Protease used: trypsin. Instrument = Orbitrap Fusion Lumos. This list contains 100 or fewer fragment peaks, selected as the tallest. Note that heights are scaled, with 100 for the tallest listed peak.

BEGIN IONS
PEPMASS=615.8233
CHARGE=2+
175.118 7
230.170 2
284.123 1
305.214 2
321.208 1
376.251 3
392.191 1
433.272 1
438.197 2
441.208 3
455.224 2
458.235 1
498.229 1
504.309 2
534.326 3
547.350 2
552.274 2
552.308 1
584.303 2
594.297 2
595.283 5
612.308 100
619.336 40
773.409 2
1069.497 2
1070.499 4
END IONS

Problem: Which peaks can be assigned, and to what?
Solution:
- y1 +R, 175.118
- y4 +PGE, 458.235
- y6 +PG, 612.308
- b1 +[+304.2071]-A, 376.251
- b2 +G, 433.272
- b3 +A, 504.309
- b4 +D, 619.336
- b6 +PG, 773.409
- y4-NH3, 441.208
- y5-NH3, 498.229
- y6-H2O, 594.297
- y6-NH3, 595.283
- internal-ADP, 284.123
- internal-PGPGE, 438.197
- intact tag, 305.214

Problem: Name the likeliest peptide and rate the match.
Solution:
#1 [+304.2071]-AGADPGPGER - 0.99

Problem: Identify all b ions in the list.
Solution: b1, b2, b3, b4 and b6.